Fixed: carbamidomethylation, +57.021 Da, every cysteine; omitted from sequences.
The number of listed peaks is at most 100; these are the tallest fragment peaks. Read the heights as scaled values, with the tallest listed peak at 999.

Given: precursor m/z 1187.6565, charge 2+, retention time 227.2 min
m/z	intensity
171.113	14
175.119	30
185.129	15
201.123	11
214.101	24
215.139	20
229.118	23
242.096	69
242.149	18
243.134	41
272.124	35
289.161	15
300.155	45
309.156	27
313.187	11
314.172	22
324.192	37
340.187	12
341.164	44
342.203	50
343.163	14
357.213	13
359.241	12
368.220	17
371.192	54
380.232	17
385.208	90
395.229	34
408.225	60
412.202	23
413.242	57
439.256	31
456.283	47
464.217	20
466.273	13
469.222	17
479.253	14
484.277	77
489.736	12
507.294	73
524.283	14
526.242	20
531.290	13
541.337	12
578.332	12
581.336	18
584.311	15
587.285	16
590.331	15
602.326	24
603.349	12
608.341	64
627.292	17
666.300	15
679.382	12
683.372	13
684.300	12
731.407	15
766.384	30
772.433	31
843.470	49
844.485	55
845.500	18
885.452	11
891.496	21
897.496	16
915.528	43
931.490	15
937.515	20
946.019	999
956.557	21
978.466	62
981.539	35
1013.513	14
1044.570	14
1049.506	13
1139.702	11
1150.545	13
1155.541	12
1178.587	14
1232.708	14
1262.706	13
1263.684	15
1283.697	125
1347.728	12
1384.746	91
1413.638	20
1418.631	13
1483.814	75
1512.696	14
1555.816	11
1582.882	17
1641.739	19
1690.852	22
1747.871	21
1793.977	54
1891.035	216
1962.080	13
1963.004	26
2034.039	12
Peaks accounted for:
175.119	y1
359.241	y3
731.407	y7
931.490	y9
1044.570	y10
1283.697	y13
1384.746	y14
1483.814	y15
1582.882	y16
1793.977	y18
897.496	y18^2
1891.035	y19
946.019	y19^2
1962.080	y20
981.539	y20^2
243.134	b2
342.203	b3
413.242	b4
484.277	b5
581.336	b6
891.496	b9
937.515	y19-NH3^2
324.192	b3-H2O
395.229	b4-H2O
215.139	a2
456.283	a5
171.113	int(VA)
185.129	int(AL)
201.123	int(VT)
242.149	int(VAA)
272.124	int(AAE)
309.156	int(PPN)
313.187	int(NVV)
314.172	int(LAE)
385.208	int(ALAE)
408.225	int(PPNV)
507.294	int(PPNVV)
608.341	int(PPNVVT)
Best candidate: ELVAAPPNVVTPAALAETAAELAR
Probability: 0.99
Chemical formula: C105H176N28O34 | Monoisotopic mass: 2373.2904 Da | Precursor error: +3.4 ppm | Intensity explained: 66% | Precursor neutral mass: 2373.298 Da | Residues the ladder does not order: E1-L2, P7-N8, P12-A14, A16-E17, T18-E21, L22-A23

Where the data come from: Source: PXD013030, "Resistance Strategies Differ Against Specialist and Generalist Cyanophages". The sample: organism: Synechococcus; treatment: cyanophage infection. The proteins were cleaved with trypsin. Setup: Q Exactive, HCD.